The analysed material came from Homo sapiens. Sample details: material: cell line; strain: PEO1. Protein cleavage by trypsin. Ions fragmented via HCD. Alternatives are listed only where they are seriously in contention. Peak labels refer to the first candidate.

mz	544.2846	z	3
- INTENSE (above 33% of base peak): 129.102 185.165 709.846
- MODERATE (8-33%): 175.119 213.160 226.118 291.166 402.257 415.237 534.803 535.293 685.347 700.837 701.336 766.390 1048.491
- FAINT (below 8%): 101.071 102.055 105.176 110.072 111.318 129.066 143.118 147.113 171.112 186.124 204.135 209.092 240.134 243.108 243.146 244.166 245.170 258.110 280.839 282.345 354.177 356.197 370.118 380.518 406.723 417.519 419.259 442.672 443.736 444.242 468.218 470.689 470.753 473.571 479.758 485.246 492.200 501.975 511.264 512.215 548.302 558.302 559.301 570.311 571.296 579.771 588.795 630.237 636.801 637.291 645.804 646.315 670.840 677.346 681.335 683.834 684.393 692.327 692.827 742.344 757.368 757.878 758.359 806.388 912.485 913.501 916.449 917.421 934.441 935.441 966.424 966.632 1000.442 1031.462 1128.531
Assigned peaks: 147.113 -> y1; 204.135 -> y2; 291.166 -> y3; 419.259 -> y4; 548.302 -> y5; 677.346 -> y6; 806.388 -> y7; 934.441 -> y8; 1048.491 -> y9; 588.795 -> y10^2; 681.335 -> y12^2; 709.846 -> y13^2; 766.390 -> y14^2; 511.264 -> y14^3; 213.160 -> b2; 670.840 -> b12^2; 129.102 -> y1-H2O; 186.124 -> y2-H2O; 917.421 -> y8-NH3; 1031.462 -> y9-NH3; 700.837 -> y13-H2O^2; 701.336 -> y13-NH3^2; 757.878 -> y14-NH3^2; 185.165 -> a2; 129.066 -> int GA; 143.118 -> int IG-CO; 171.112 -> int IG; 243.108 -> int NQ; 243.146 -> int NK; 258.110 -> int QE; 485.246 -> int NKNQ; 101.071 -> imm. Q; 102.055 -> imm. E
Top candidate: VIGANKNQEEEKSGK
Assignment confidence: 0.99
Competing matches: n/a
PTMs: none | Elemental formula: C67H115N21O26 | Monoisotopic mass: 1629.8322 Da | Cleavages seen: 13 of 14 | Source protein: Thyroid hormone receptor-associated protein 3 (THRAP3, Q9Y2W1) | Position in protein: 456-470 | Neutral mass: 1629.832 Da | Residues whose order the peaks leave open: A4-N5